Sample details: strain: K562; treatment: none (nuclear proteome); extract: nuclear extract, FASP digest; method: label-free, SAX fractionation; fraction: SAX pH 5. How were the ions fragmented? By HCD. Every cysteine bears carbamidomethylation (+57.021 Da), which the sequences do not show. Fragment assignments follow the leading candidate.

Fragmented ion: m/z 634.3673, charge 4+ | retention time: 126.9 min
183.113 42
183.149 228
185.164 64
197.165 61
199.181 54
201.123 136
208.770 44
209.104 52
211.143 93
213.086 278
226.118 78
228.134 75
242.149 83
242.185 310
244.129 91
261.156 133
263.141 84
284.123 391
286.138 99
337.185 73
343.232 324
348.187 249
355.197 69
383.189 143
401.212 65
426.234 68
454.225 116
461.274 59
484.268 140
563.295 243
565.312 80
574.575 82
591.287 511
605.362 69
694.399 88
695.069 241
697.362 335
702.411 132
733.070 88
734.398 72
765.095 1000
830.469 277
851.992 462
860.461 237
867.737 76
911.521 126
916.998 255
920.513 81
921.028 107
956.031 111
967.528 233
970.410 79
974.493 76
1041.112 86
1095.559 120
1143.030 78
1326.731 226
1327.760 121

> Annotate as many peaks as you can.
y2 = 261.156, y3 = 348.187, y4 = 461.274, y6 = 702.411, y7 = 830.469, y8 = 967.528, y8^2 = 484.268, y15^2 = 851.992, y19^3 = 694.399, y21^3 = 765.095, b2 = 242.185, y2-NH3 = 244.129, AVA internal = 242.149, PDA internal = 284.123, DAV internal = 286.138, PDAV internal = 383.189, PDAVA internal = 454.225, PDAVAH internal = 591.287

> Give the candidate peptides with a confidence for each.
IKPDAVAHPLILEAVHQQILSNK (confidence 99%)

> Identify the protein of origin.
Nucleoside diphosphate kinase 6 (NME6, O75414), residues 18 to 40.

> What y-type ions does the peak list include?
y2, y3, y4, y6, y7, y8, y15, y19 and y21.

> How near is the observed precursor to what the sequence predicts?
Compared with the calculated m/z (634.3668), the error amounts to +0.8 ppm.

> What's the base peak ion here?
The identity of the m/z 765.095 peak is y21^3: the last 21 residues (PDAVAHPLILEAVHQQILSNK), charge 3+.